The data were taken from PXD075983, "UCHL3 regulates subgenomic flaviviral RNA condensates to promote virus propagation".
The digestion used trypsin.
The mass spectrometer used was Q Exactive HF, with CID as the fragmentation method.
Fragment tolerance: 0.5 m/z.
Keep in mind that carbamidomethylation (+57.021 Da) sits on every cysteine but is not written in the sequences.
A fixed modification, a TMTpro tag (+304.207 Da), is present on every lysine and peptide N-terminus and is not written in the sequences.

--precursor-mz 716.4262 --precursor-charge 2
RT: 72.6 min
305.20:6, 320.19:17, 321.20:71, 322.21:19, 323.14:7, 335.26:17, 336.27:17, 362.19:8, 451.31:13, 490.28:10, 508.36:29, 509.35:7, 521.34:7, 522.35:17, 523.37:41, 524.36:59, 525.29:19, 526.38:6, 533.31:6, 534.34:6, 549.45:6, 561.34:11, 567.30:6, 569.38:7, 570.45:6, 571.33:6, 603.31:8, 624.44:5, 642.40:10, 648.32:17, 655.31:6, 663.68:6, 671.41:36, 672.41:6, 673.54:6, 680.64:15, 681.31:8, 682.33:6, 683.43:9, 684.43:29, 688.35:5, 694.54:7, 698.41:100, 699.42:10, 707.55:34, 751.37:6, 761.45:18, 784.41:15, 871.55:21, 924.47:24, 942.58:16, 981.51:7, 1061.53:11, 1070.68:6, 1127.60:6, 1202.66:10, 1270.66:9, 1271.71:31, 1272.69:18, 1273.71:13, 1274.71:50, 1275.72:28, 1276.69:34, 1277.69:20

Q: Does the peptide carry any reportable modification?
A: No reportable modification.

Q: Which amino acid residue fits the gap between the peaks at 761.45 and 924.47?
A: The distance between the peaks is 163.02, which fits the residue mass of tyrosine (Y), 163.06.

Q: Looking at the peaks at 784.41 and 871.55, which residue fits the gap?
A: Spacing 87.14 -> serine (S), residue mass 87.03.

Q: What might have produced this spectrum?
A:
  GQASLYGK, 99%

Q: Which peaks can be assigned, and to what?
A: b1 (362.19) | y1 (451.31) | b2 (490.28) | y2 (508.36) | y2 isotope (509.35) | a3 (533.31) | b3 (561.34) | b4 (648.32) | y3 (671.41) | y3 isotope (672.41) | prec-H2O++ (707.55) | b5 (761.45) | y4 (784.41) | y5 (871.55) | b6 (924.47) | y6 (942.58) | b7 (981.51) | y7 (1070.68)